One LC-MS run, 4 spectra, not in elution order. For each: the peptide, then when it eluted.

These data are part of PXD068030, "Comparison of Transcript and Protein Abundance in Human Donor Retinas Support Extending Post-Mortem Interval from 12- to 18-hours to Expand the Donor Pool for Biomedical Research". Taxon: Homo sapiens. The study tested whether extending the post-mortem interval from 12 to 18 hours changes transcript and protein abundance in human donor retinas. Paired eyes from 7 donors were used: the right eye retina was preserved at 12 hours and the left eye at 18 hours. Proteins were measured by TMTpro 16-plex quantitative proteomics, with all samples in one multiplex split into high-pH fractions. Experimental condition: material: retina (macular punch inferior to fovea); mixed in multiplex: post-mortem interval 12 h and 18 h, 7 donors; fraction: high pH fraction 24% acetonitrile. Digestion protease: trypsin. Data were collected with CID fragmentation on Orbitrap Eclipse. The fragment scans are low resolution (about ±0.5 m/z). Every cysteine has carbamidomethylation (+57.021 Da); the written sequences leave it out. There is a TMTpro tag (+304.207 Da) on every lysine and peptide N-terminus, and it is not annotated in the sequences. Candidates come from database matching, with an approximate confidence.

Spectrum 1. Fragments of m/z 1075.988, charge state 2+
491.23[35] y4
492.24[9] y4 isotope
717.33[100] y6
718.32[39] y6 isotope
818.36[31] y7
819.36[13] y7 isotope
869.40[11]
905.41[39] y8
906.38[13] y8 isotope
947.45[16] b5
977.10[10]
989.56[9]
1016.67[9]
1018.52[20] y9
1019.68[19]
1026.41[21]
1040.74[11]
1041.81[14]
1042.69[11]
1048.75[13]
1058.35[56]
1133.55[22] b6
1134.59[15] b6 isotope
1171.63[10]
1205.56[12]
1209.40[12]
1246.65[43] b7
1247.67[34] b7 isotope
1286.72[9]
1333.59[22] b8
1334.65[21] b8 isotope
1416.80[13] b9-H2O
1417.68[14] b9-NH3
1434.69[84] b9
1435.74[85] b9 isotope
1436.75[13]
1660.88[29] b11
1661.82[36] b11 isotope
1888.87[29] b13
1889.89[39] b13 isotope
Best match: NDYSYWLSTPEPMPM[Oxidation]
Confidence: 0.90
Recorded at 88.1 min

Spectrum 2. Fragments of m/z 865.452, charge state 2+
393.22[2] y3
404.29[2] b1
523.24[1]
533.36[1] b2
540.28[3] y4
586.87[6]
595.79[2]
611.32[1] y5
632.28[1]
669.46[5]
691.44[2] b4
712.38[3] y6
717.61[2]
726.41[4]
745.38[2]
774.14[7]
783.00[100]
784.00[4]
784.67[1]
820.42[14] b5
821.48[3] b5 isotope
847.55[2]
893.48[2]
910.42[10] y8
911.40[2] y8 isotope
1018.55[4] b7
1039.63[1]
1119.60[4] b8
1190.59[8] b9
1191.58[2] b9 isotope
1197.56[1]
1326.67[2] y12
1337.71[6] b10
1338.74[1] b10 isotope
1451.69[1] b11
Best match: VEGTEPTTAFNLF
Confidence: 0.99
Recorded at 94.1 min

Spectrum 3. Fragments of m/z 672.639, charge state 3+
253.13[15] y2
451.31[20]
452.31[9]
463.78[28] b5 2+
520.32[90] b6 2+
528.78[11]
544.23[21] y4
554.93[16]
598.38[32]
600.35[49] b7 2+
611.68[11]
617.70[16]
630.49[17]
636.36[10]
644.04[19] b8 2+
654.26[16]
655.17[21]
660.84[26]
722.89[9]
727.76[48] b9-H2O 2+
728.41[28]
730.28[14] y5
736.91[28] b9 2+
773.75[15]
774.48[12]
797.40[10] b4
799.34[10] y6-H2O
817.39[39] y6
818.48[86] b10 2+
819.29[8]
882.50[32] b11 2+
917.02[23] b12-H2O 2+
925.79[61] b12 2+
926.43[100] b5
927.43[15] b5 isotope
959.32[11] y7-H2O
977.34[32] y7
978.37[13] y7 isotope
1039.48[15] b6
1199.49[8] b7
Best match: FSEEELCSWYQSF
Confidence: 0.99
Recorded at 103.5 min

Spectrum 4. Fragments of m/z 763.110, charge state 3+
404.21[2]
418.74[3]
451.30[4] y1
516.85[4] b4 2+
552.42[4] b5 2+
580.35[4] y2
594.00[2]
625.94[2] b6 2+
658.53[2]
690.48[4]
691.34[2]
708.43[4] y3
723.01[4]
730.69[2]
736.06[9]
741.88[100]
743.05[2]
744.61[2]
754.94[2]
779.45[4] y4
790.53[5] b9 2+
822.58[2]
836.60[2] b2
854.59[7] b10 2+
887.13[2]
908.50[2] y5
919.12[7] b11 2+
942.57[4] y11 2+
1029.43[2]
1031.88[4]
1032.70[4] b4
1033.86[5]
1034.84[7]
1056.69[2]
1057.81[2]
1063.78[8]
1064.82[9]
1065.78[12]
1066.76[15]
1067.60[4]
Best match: VKPVAM[Oxidation]EEAQEK
Confidence: 0.99
Recorded at 38.2 min